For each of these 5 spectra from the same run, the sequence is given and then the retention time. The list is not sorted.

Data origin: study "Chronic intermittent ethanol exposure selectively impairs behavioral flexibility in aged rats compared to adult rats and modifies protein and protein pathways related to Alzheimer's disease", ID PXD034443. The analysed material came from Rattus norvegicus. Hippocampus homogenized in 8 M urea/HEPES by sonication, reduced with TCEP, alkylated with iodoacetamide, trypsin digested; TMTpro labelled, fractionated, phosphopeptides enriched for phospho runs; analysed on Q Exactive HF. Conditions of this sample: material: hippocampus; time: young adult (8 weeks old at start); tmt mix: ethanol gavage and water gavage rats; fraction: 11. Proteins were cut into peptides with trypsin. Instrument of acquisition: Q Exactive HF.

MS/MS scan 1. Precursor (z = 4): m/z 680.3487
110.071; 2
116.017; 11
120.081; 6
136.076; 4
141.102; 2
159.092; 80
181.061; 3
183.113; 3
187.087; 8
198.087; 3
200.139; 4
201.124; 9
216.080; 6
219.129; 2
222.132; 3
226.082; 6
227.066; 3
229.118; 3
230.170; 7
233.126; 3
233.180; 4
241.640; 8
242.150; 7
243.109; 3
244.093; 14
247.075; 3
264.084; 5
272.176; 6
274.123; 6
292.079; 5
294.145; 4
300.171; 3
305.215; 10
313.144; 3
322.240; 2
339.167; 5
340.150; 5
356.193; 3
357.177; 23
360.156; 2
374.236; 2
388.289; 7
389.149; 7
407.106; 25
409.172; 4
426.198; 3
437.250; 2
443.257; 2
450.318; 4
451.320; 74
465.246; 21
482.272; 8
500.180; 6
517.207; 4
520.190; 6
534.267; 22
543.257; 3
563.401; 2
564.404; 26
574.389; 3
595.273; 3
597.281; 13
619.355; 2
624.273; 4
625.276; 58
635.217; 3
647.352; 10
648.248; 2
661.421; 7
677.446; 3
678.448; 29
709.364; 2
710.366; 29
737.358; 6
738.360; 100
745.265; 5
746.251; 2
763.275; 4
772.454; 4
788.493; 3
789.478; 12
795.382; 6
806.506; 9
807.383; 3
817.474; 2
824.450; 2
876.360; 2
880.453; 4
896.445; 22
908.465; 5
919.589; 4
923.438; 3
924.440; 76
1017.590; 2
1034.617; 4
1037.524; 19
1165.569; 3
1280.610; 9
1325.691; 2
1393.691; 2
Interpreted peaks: [(451.320, "y_1"), (564.404, "y_2"), (678.448, "y_3"), (806.506, "y_4"), (919.589, "y_5"), (1034.617, "y_6"), (1325.691, "y_8"), (465.246, "b_1"), (625.276, "b_2"), (738.360, "b_3"), (924.440, "b_4"), (1037.524, "b_5"), (1280.610, "b_7"), (1393.691, "b_8"), (661.421, "y_3-NH3"), (788.493, "y_4-H2O"), (789.478, "y_4-NH3"), (1017.590, "y_6-NH3"), (437.250, "a_1"), (597.281, "a_2"), (710.366, "a_3"), (896.445, "a_4"), (201.124, "internal-DL-CO"), (229.118, "internal-DL"), (242.150, "internal-IQ"), (243.109, "internal-QN"), (244.093, "internal-QD"), (247.075, "internal-MD"), (264.084, "internal-C(cam)M-CO"), (272.176, "internal-LW-CO"), (274.123, "internal-C(cam)L"), (292.079, "internal-C(cam)M"), (300.171, "internal-LW"), (356.193, "internal-LQN"), (357.177, "internal-IQD"), (360.156, "internal-MDL"), (389.149, "internal-DLC(cam)"), (407.106, "internal-C(cam)MD"), (517.207, "internal-QDLC(cam)"), (520.190, "internal-DLC(cam)M"), (543.257, "internal-WIQD"), (159.092, "imm. W"), (305.215, "cleaved tag")]
Candidate peptides:
#1 (tmtpro)-C(cam)C(cam)LWIQDLC(cam)MDLQNLK(tmtpro), firm, 99%
RT (min): 102.3

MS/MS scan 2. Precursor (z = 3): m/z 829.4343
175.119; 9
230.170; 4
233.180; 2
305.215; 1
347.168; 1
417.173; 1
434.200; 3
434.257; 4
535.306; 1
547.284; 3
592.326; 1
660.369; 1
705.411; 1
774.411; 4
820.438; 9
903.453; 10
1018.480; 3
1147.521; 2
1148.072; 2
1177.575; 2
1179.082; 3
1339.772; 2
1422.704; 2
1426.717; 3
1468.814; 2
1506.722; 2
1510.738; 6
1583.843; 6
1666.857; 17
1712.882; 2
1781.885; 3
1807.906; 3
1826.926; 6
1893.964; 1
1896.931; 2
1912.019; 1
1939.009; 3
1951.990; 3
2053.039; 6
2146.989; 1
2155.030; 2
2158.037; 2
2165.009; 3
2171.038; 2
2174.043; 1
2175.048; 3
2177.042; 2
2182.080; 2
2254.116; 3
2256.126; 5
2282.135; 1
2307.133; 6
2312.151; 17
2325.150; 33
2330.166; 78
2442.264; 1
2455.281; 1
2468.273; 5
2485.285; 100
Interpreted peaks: [(175.119, "y_1"), (347.168, "y_3"), (434.200, "y_4"), (547.284, "y_5"), (660.369, "y_6"), (774.411, "y_7"), (903.453, "y_8"), (1018.480, "y_9"), (1147.521, "y_10"), (1666.857, "y_12"), (1781.885, "y_13"), (1951.990, "y_15"), (2053.039, "y_16"), (434.257, "b_1"), (535.306, "b_2"), (592.326, "b_3"), (705.411, "b_4"), (820.438, "b_5"), (1339.772, "b_7"), (1468.814, "b_8"), (1583.843, "b_9"), (1712.882, "b_10"), (1826.926, "b_11"), (417.173, "y_4-NH3"), (1148.072, "b_16-NH3 2+"), (305.215, "cleaved tag")]
Candidate peptides:
#1 (tmtpro)-ETGLDSK(tmtpro)EDENILSGDR, firm, 99%
RT (min): 57.7

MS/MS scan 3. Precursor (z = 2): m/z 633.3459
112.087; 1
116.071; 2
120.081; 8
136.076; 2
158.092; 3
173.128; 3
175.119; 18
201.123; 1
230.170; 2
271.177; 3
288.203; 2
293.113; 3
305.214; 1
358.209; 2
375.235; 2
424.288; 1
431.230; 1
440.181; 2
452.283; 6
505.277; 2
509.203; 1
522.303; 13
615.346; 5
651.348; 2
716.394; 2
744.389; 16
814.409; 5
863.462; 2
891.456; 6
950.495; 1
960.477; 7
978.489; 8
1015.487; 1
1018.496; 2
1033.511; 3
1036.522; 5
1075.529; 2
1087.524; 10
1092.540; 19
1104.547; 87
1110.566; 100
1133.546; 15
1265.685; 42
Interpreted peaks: [(175.119, "y_1"), (288.203, "y_2"), (375.235, "y_3"), (522.303, "y_4"), (651.348, "y_5"), (814.409, "y_6"), (452.283, "b_1"), (615.346, "b_2"), (744.389, "b_3"), (891.456, "b_4"), (978.489, "b_5"), (158.092, "y_1-NH3"), (271.177, "y_2-NH3"), (358.209, "y_3-NH3"), (505.277, "y_4-NH3"), (960.477, "b_5-H2O"), (424.288, "a_1"), (716.394, "a_3"), (863.462, "a_4"), (950.495, "a_5"), (1265.685, "parent"), (440.181, "internal-YEF"), (112.087, "imm. R-NH3"), (120.081, "imm. F"), (136.076, "imm. Y"), (305.214, "cleaved tag")]
Candidate peptides:
#1 (tmtpro)-FYEFSIR, firm, 99%
RT (min): 77.0

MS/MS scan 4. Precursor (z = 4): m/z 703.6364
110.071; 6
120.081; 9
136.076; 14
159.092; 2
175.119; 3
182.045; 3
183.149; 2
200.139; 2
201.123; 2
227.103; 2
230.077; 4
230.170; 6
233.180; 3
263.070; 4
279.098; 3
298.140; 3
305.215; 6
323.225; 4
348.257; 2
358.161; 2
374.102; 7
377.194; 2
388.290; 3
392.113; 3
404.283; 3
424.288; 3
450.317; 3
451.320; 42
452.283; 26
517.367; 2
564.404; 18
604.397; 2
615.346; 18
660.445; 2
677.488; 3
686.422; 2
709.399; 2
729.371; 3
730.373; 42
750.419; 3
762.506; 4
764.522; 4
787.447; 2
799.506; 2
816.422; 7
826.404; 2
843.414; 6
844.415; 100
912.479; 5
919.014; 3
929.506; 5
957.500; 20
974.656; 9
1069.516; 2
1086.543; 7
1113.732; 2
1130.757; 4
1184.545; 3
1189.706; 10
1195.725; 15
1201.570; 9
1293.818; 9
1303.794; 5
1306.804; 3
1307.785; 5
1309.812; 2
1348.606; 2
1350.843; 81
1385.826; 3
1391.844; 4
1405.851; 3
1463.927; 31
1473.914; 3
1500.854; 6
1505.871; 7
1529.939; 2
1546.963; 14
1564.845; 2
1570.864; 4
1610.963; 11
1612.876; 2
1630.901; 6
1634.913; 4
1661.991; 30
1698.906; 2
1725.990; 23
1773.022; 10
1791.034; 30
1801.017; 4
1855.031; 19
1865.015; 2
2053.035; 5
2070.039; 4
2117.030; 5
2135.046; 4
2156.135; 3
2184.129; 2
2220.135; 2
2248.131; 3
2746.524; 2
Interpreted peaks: [(451.320, "y_1"), (564.404, "y_2"), (677.488, "y_3"), (764.522, "y_4"), (974.656, "y_6"), (1130.757, "y_7"), (1293.818, "y_8"), (1350.843, "y_9"), (1463.927, "y_10"), (1610.963, "y_11"), (1725.990, "y_12"), (1855.031, "y_13"), (452.283, "b_1"), (615.346, "b_2"), (730.373, "b_3"), (844.415, "b_4"), (957.500, "b_5"), (1086.543, "b_6"), (1201.570, "b_7"), (1348.606, "b_8"), (2135.046, "b_15"), (2248.131, "b_16"), (1113.732, "y_7-NH3"), (1546.963, "y_11-CH4SO"), (1661.991, "y_12-CH4SO"), (1791.034, "y_13-CH4SO"), (919.014, "y_13-H2O 2+"), (826.404, "b_4-H2O"), (1069.516, "b_6-NH3"), (1184.545, "b_7-NH3"), (2117.030, "b_15-H2O"), (2184.129, "b_16-CH4SO"), (424.288, "a_1"), (816.422, "a_4"), (929.506, "a_5"), (2220.135, "a_16"), (201.123, "internal-LS"), (230.077, "internal-DN"), (263.070, "internal-DM(ox)"), (279.098, "internal-YD"), (358.161, "internal-IED"), (374.102, "internal-EDM(ox)-H2O"), (377.194, "internal-GYR"), (392.113, "internal-EDM(ox)"), (120.081, "imm. F"), (136.076, "imm. Y"), (305.215, "cleaved tag")]
Candidate peptides:
#1 (tmtpro)-FYDNIEDM(ox)IGYRPLSLIK(tmtpro), firm, 99%
RT (min): 90.7

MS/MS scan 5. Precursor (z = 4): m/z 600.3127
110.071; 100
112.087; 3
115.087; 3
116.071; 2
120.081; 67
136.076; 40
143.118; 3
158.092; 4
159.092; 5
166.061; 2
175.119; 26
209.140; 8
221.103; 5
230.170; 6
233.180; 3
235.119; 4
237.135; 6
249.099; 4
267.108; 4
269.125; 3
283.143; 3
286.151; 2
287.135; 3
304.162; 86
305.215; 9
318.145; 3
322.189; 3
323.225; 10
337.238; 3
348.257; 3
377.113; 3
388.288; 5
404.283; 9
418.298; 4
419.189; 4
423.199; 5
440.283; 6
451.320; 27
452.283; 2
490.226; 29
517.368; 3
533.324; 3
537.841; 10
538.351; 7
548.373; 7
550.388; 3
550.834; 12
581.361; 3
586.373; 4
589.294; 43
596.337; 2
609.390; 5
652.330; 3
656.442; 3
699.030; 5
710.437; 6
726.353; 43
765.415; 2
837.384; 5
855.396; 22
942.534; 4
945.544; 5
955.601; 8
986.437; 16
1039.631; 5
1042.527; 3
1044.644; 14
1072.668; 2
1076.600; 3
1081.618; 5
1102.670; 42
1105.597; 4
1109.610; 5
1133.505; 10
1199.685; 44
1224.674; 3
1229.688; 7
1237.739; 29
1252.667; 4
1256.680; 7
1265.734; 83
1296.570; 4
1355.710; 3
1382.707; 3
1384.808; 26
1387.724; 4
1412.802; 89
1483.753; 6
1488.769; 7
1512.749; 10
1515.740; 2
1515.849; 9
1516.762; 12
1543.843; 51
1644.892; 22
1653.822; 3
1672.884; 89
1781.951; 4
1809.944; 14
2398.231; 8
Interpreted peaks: [(175.119, "y_1"), (304.162, "y_2"), (419.189, "y_3"), (490.226, "y_4"), (589.294, "y_5"), (726.353, "y_6"), (855.396, "y_7"), (986.437, "y_8"), (1133.505, "y_9"), (1296.570, "y_10"), (404.283, "b_1"), (517.368, "b_2"), (337.238, "b_3 2+"), (955.601, "b_7"), (1102.670, "b_8"), (1265.734, "b_9"), (1412.802, "b_10"), (1543.843, "b_11"), (1672.884, "b_12"), (1809.944, "b_13"), (699.030, "b_16 3+"), (158.092, "y_1-NH3"), (286.151, "y_2-H2O"), (287.135, "y_2-NH3"), (837.384, "y_7-H2O"), (656.442, "b_3-NH3"), (1237.739, "a_9"), (1384.808, "a_10"), (1515.849, "a_11"), (1644.892, "a_12"), (1781.951, "a_13"), (2398.231, "parent"), (209.140, "internal-HV-CO"), (237.135, "internal-HV"), (249.099, "internal-EH-H2O"), (267.108, "internal-EH"), (283.143, "internal-PGGA"), (423.199, "internal-HVAD"), (110.071, "imm. H"), (112.087, "imm. R-NH3"), (120.081, "imm. F"), (136.076, "imm. Y"), (305.215, "cleaved tag")]
Candidate peptides:
#1 (tmtpro)-VLRPGGAFYFMEHVADER, firm, 99%
RT (min): 76.3